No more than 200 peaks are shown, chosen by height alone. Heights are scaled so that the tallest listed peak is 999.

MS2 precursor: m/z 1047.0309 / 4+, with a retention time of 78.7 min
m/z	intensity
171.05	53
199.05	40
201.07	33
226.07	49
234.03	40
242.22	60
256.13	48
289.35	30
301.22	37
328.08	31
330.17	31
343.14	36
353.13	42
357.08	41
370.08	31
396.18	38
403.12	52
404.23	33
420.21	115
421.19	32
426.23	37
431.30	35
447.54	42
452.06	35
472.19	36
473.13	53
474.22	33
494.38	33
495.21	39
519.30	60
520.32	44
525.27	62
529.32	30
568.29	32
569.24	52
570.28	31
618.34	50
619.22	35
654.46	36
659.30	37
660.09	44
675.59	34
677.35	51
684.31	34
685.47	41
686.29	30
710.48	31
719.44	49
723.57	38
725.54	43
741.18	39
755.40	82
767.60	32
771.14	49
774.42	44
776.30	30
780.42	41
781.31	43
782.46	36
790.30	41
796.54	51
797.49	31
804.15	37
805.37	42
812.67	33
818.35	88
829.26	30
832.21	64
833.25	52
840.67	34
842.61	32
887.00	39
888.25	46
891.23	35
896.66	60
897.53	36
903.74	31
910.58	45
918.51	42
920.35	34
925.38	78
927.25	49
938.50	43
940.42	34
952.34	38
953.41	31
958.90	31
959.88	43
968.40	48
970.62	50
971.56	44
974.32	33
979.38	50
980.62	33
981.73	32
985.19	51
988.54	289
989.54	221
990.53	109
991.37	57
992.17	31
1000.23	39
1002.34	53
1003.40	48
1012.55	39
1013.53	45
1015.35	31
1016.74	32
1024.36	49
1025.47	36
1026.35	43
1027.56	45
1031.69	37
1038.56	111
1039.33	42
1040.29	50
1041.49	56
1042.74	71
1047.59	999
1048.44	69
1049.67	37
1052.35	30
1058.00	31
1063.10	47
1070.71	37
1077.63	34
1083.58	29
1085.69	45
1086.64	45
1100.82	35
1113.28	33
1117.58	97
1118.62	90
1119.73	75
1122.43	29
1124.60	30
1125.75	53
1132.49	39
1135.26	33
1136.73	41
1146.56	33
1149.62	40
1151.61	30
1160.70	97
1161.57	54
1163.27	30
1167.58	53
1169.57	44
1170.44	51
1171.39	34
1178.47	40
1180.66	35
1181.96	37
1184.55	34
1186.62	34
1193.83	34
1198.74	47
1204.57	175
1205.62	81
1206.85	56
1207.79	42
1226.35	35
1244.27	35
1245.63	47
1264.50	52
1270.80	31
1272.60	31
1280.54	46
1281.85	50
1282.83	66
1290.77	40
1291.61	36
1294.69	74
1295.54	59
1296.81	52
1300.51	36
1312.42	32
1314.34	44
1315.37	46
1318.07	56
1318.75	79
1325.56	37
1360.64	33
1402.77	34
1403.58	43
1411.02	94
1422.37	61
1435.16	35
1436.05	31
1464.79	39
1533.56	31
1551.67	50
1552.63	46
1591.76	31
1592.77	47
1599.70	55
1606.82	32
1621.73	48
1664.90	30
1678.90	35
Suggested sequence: APQPVFREPLQSLQAEEGSTATLQC[Carbamidomethyl]ELSEPTATVVWSK (confident)
Formula: C183H290N48O62S
Monoisotopic mass: 4184.0736 Da
Cleavages seen: 13 of 37
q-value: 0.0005
From protein: Obscurin (OBSCN, Q5VST9)
Position in protein: 3887-3924
Organism: Homo sapiens
Peak assignments:
- y9, 988.54
- y11, 1204.57
- y3, 420.21
- b22-H2O^2, 1160.70
- y10, 1117.58
- y11 13C, 1205.62
- b8, 925.38
- y4, 519.30
- y5, 618.34
- y6, 719.44
- b11-H2O, 1245.63
- b22^2, 1169.57
- b23^2, 1226.35
- y11-H2O, 1186.62
- y14, 1606.82
- y3 13C, 421.19
- b14, 1591.76
- b20^2, 1083.58

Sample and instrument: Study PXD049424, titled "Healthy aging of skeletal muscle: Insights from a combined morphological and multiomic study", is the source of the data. The specimen is from Homo sapiens. Conditions of this sample: material: skeletal muscle biopsy; clinical group: healthy (no neuromuscular disorder); extract: whole tissue protein lysate, tryptic digest. The protease used was trypsin. MS instrument: Orbitrap Fusion Lumos | fragmentation: HCD. The fragment scans are low resolution (about ±0.5 m/z).